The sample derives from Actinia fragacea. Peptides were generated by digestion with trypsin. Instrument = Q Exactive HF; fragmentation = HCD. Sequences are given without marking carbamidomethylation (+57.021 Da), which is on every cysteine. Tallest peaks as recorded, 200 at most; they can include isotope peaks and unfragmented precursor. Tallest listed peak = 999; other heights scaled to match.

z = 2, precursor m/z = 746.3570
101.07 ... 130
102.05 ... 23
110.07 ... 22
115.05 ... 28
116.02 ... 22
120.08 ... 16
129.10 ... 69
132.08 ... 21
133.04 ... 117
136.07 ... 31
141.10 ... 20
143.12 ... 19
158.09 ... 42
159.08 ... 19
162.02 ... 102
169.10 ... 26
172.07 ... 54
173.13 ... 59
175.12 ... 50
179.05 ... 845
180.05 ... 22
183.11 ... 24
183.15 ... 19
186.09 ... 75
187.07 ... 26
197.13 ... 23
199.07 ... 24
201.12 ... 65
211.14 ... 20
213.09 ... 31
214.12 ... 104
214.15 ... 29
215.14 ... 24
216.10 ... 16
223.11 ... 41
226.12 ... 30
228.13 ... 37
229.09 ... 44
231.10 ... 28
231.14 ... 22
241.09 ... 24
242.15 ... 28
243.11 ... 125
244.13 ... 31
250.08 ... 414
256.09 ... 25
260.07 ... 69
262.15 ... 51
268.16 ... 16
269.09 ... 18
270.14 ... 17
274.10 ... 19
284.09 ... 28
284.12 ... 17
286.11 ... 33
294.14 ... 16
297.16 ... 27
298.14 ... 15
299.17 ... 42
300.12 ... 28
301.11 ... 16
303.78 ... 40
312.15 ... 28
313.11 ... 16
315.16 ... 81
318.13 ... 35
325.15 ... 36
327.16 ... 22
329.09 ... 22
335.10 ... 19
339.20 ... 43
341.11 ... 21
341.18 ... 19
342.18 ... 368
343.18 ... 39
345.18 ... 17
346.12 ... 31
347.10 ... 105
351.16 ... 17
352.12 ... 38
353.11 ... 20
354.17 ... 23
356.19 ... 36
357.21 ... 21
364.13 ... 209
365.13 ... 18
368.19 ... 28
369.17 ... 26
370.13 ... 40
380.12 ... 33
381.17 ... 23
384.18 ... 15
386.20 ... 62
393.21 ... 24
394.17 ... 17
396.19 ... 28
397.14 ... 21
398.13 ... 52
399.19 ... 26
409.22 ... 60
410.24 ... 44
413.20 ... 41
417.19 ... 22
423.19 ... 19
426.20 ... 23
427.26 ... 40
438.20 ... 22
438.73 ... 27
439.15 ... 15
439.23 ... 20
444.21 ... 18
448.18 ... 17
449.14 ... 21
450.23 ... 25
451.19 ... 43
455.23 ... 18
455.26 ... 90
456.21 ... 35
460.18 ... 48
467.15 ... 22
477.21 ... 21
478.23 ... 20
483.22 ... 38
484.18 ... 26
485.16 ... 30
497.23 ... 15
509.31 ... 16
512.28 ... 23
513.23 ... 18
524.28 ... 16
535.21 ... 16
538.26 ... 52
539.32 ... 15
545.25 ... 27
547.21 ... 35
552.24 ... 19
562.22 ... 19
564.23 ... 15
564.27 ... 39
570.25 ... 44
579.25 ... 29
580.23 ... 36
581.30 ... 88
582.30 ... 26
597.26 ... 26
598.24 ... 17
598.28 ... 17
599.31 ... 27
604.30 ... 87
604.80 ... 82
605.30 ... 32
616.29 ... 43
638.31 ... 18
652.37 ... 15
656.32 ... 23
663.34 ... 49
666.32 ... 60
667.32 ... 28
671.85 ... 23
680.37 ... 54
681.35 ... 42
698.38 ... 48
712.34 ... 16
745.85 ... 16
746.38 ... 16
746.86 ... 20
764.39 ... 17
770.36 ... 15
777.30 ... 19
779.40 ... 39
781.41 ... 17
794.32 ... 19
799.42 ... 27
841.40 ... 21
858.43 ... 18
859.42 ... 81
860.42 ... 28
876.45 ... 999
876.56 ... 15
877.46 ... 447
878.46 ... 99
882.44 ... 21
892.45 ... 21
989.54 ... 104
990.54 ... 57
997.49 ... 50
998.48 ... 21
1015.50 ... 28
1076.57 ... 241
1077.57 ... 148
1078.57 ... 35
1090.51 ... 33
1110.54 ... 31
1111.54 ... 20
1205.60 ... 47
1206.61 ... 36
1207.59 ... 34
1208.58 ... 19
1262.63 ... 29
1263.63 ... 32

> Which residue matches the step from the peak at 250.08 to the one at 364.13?
Delta = 114.05; match: asparagine (N) (residue mass 114.04).

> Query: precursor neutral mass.
1490.699 Da, the result of (m/z minus 1.00728) times 2.

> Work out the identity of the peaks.
101.07 → imm Q
102.05 → imm E
133.04 → imm C(cam)
179.05 → y1
180.05 → y1 isotope
214.12 → b2
226.12 → int GSV-H2O
244.13 → int GSV
250.08 → y2
297.16 → int SIN-H2O
299.17 → int QIG
300.12 → int TES-H2O
315.16 → int SIN
318.13 → int TES
325.15 → b3-NH3
342.18 → b3
343.18 → b3 isotope
345.18 → int GSVT
346.12 → y3-H2O
347.10 → y3-NH3
356.19 → int NQI
357.21 → int IGSV
364.13 → y3
365.13 → y3 isotope
386.20 → int QIGS
417.19 → int SVTE
427.26 → a4
444.21 → int ESIN
455.26 → b4
460.18 → y4-NH3
477.21 → y4
512.28 → b5
547.21 → y5-NH3
581.30 → b6-H2O
582.30 → b6-H2O isotope
599.31 → b6
680.37 → b7-H2O
681.35 → b7-NH3
698.38 → b7
777.30 → y7-NH3
781.41 → b8-H2O
794.32 → y7
799.42 → b8
997.49 → b10-H2O
998.48 → b10-H2O isotope
1015.50 → b10

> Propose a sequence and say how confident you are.
VNQIGSVTESINAC
How sure: very strong
Could also be: none close

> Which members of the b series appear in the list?
b2, b3, b4, b5, b6, b7, b8 and b10.

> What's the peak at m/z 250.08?
The annotation at m/z 250.08 is y2, which stands for the last 2 residues (AC), charge 1+.

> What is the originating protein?
Enolase (LOC116297526, A0A6P8I1G4, Actinia tenebrosa), residues 391 to 404.